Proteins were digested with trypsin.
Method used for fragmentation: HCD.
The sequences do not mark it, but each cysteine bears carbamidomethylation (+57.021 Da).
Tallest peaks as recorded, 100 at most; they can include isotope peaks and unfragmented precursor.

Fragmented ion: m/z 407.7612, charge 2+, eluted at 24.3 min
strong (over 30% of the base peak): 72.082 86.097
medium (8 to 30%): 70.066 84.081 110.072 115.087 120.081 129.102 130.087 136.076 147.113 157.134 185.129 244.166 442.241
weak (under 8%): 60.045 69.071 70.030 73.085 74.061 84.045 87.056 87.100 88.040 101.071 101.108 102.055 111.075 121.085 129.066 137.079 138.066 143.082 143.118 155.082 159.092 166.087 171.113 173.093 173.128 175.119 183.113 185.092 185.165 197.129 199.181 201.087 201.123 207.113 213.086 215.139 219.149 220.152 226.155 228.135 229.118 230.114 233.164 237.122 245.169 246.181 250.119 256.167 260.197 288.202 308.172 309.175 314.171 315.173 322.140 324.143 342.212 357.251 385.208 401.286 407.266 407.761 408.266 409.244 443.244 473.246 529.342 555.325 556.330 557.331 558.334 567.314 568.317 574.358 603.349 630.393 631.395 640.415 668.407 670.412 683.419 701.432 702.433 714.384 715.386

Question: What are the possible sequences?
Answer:
- LATQILR, almost certain

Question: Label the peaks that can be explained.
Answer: imm(T) (74.061) | imm(Q-NH3) (84.045) | imm(L/I) (86.097) | imm(L/I) iso1 (87.100) | imm(Q) (101.071) | a2 (157.134) | y1 (175.119) | b2 (185.129) | y2 (288.202) | y6-H2O²⁺ (342.212) | y3 (401.286) | p²⁺ (407.761) | p²⁺ iso1 (408.266) | y4 (529.342) | y5 (630.393) | y5 iso1 (631.395) | y6-H2O (683.419) | y6 (701.432) | y6 iso1 (702.433)